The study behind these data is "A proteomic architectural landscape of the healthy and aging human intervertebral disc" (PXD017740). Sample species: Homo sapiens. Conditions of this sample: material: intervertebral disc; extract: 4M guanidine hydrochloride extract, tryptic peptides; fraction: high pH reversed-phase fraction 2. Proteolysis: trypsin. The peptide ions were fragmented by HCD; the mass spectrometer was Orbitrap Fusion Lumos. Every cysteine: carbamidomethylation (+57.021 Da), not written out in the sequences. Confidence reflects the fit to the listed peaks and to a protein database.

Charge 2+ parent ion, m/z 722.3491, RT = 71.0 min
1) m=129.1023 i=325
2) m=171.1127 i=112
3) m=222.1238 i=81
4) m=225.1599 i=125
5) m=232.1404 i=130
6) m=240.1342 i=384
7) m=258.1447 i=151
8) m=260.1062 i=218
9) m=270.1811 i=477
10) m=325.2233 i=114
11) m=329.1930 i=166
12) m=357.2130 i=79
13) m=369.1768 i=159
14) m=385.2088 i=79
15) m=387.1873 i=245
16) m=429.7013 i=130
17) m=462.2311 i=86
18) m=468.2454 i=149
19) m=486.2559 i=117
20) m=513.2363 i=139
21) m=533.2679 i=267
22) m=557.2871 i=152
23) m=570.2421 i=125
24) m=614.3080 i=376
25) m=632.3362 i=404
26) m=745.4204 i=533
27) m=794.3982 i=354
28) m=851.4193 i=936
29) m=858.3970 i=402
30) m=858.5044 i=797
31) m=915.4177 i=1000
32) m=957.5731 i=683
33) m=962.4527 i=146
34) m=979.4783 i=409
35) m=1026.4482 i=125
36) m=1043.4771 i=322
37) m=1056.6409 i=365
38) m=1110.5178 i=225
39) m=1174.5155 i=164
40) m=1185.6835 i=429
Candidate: LGVMQGPM[+15.9949]GPMGPR [fair] / LGVMQGP[+15.9949]MGPMGPR [speculative]
The doubt is over which residue is modified.
Protein match: Collagen alpha-1(II) chain (COL2A1, P02458) | Residues: 196-209 | Taxon: Homo sapiens
Explained peaks (top candidate): 329.1930: y3 +GPR, 557.2871: y5 +PM, 614.3080: y6 +G, 858.3970: y8 +PM[+15.9949], 429.7013: y8^2, 915.4177: y9 +G, 1043.4771: y10 +Q, 1174.5155: y11 +M, 171.1127: b2 +LG, 270.1811: b3 +V, 794.3982: y8-64, 851.4193: y9-64, 979.4783: y10-64, 1026.4482: y10-17, 1110.5178: y11-64